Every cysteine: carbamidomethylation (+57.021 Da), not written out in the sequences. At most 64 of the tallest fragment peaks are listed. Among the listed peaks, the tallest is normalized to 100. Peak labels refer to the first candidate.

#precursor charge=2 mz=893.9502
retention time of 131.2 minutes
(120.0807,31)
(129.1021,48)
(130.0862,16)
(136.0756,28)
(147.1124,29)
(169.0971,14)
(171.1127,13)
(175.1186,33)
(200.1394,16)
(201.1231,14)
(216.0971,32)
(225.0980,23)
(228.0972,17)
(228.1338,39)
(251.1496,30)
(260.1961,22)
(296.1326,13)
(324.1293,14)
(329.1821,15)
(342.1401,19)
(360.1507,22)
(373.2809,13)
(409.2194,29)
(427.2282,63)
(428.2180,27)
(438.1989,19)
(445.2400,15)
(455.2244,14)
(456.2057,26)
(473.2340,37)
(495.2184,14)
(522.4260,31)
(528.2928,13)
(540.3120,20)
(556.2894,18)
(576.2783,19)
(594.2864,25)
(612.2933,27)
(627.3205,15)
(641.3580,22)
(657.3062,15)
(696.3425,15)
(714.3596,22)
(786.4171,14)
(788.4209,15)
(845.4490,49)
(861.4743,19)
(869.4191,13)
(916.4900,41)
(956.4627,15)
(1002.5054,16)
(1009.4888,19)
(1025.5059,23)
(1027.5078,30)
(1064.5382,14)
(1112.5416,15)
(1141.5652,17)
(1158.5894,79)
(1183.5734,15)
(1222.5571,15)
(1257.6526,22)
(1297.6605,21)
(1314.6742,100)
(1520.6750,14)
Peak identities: {"imm F": 120.0807, "internal LG": 171.1127, "internal NL-CO": 200.1394, "internal TN": 216.0971, "internal HS": 225.0980, "b3-H2O+": 228.0972, "internal NL": 228.1338, "internal LH": 251.1496, "internal HSA": 296.1326, "internal TNL": 329.1821, "b4-H2O+": 342.1401, "b4+": 360.1507, "y4-H2O+": 409.2194, "y4+": 427.2282, "a5+": 445.2400, "b5-H2O+": 455.2244, "b5-NH3+": 456.2057, "b5+": 473.2340, "y5+": 540.3120, "b7-NH3+": 612.2933, "y6+": 641.3580, "y7+": 788.4209, "y8+": 845.4490, "y9+": 916.4900, "y10-NH3+": 1027.5078, "y11-NH3+": 1141.5652, "y11+": 1158.5894, "y12+": 1257.6526, "y13-NH3+": 1297.6605, "y13+": 1314.6742}
Proposed peptide: GSTNLGVNQAGFTLHSAI
Conf.: very strong
Formula: C77H123N23O26
Theoretical neutral mass: 1785.9010 Da
Matched intensity: 58%
Cleavages seen: 10 of 17
Source protein: Alpha-adducin (ADD1, P35611)
Location: 210-227
Taxon: Homo sapiens

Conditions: The material is from Homo sapiens. Conditions of this sample: run type: fraction series; strain: HEK293; material: cells; dose: 250 µg peptide; fraction: 06. Fragmentation technique: HCD.